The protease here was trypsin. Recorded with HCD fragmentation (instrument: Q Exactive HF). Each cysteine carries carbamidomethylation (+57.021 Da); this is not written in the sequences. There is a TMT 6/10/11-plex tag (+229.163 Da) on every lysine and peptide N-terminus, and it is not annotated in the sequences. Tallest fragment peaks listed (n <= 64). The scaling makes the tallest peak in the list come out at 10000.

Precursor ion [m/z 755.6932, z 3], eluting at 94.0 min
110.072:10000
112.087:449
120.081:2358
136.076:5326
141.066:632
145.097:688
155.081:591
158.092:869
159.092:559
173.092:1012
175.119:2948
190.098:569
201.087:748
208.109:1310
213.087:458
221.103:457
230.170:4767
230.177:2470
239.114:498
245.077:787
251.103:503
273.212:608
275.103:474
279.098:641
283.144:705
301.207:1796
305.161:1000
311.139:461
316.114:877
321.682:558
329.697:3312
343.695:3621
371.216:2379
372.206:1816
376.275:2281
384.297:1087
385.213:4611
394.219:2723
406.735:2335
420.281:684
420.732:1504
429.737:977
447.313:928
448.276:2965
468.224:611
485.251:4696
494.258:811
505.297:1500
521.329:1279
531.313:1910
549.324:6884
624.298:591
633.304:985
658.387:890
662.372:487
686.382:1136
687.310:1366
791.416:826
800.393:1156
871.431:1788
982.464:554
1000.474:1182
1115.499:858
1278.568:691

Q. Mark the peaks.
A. 175.119 [y1]; 485.251 [y3]; 687.310 [y5]; 800.393 [y6]; 871.431 [y7]; 1000.474 [y8]; 1115.499 [y9]; 1278.568 [y10]; 301.207 [b1]; 448.276 [b2]; 549.324 [b3]; 686.382 [b4]; 343.695 [b4++]; 394.219 [b5++]; 429.737 [b6++]; 494.258 [b7++]; 633.304 [b9++]; 158.092 [y1-NH3]; 305.161 [y2-NH3]; 468.224 [y3-NH3]; 982.464 [y8-H2O]; 531.313 [b3-H2O]; 385.213 [b5-H2O++]; 420.732 [b6-H2O++]; 624.298 [b9-H2O++]; 273.212 [a1]; 420.281 [a2]; 521.329 [a3]; 658.387 [a4]; 145.097 [internal TA-CO]; 155.081 [internal TA-H2O]; 173.092 [internal TA]; 201.087 [internal AQ[+0.9840]]; 221.103 [internal TH-H2O]; 239.114 [internal TH]; 245.077 [internal DE]; 251.103 [internal YD-CO]; 279.098 [internal YD]; 283.144 [internal YF-CO]; 311.139 [internal YF]; 316.114 [internal DEA]; 110.072 [imm. H]; 112.087 [imm. R-NH3]; 120.081 [imm. F]; 136.076 [imm. Y]; 230.170 [cleaved tag]

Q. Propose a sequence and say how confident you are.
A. AFTHTAQ[+0.9840]YDEAISDYFR
ID confidence: 99%
Other possibilities: none

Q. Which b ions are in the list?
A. b1, b2, b3, b4, b5, b6, b7 and b9.

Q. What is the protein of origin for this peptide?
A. Bifunctional purine biosynthesis protein ATIC (ATIC, P31939), residues 178 to 194.

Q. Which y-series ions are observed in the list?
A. y1, y3, y5, y6, y7, y8, y9 and y10.

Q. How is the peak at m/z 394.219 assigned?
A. m/z 394.219 is b5++: the first 5 residues (AFTHT), charge 2+.